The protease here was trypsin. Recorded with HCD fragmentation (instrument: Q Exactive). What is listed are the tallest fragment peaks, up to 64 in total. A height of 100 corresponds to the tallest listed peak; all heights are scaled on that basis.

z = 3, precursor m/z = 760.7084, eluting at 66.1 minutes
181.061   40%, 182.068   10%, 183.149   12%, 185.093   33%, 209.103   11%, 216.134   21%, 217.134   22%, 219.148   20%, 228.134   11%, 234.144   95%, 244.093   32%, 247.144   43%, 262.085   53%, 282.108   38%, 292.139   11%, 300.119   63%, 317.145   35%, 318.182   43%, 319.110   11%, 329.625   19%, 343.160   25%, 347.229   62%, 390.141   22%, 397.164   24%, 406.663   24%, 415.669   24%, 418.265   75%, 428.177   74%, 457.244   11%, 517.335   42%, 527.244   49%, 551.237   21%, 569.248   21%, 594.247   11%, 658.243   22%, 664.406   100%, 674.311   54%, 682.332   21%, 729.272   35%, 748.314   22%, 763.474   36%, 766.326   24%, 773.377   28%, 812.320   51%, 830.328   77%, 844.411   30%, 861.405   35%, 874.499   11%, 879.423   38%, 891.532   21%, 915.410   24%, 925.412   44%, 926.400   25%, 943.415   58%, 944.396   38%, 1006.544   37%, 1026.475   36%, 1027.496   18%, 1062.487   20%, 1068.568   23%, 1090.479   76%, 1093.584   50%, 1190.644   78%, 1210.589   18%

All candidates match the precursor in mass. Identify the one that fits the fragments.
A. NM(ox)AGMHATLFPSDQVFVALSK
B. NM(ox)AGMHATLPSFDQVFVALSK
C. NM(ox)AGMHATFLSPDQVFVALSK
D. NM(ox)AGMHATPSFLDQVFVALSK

Option A. For the b and y ions, the match counts are 19 for A, 16 for B, 17 for C and 15 for D.

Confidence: 98%
Peaks accounted for: 234.144 [y2], 347.229 [y3], 418.265 [y4], 517.335 [y5], 664.406 [y6], 763.474 [y7], 891.532 [y8], 1006.544 [y9], 1093.584 [y10], 1190.644 [y11], 262.085 [b2], 390.141 [b4], 658.243 [b6], 329.625 [b6^2+], 729.272 [b7], 830.328 [b8], 415.669 [b8^2+], 943.415 [b9], 1090.479 [b10], 216.134 [y2-18], 874.499 [y8-17], 594.247 [b6-64], 766.326 [b8-64], 812.320 [b8-18], 406.663 [b8-18^2+], 925.412 [b9-18], 926.400 [b9-17], 1026.475 [b10-64], 915.410 [a9], 1062.487 [a10], 185.093 [internal PS], 209.103 [internal HA], 219.148 [internal VF-28], 228.134 [internal QV], 244.093 [internal DQ], 247.144 [internal VF], 282.108 [internal PSD-18], 300.119 [internal PSD], 318.182 [internal FVA], 343.160 [internal DQV], 397.164 [internal AGMH], 428.177 [internal PSDQ], 527.244 [internal PSDQV], 674.311 [internal PSDQVF]